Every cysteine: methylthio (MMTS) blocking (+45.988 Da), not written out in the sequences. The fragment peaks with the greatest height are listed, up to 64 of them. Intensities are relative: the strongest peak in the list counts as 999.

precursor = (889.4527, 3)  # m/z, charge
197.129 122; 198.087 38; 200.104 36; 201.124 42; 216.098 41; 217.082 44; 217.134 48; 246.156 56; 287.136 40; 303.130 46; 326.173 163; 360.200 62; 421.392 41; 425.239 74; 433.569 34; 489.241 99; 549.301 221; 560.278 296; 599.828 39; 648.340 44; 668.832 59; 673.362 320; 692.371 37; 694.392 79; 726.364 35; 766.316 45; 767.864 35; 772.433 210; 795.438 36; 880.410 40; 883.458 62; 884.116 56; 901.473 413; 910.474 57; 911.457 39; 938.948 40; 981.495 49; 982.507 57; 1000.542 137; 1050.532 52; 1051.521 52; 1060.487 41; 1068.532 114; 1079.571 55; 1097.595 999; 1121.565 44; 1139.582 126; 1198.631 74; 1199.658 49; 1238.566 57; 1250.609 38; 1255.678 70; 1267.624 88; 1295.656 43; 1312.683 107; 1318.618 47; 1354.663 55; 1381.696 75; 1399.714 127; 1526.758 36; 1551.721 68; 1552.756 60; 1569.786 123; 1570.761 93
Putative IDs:
1) KIGTFFTDASAQSGGTPVEVLAENAR - firm
Explained intensity: 81%
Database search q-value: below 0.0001
Species: Diaphorina citri
Neutral mass: 2665.336 Da
Order not fixed by the main ion series: K1-F6, A25-R26
Fragment annotation: {"246.156": "y2", "360.200": "y3", "489.241": "y4", "560.278": "y5", "673.362": "y6", "772.433": "y7", "901.473": "y8", "1000.542": "y9", "1097.595": "y10", "549.301": "y10²⁺", "1198.631": "y11", "599.828": "y11²⁺", "1255.678": "y12", "1312.683": "y13", "1399.714": "y14", "694.392": "b6", "795.438": "b7", "910.474": "b8", "981.495": "b9", "1068.532": "b10", "1139.582": "b11", "1267.624": "b12", "1354.663": "b13", "1079.571": "y10-H2O", "1295.656": "y13-NH3", "648.340": "y13-NH3²⁺", "1381.696": "y14-H2O", "1050.532": "b10-H2O", "1051.521": "b10-NH3", "1121.565": "b11-H2O", "1250.609": "b12-NH3", "668.832": "b13-H2O²⁺", "938.948": "b19-H2O²⁺", "197.129": "internal-PV", "198.087": "internal-QS-H2O", "200.104": "internal-AQ", "216.098": "internal-QS", "217.082": "internal-TD", "287.136": "internal-SAQ", "303.130": "internal-SGGT", "326.173": "internal-PVE", "425.239": "internal-PVEV"}

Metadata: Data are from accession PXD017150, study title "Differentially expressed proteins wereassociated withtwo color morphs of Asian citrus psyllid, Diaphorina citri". Organism: Diaphorina citri. Digested with trypsin. Instrument | Q Exactive.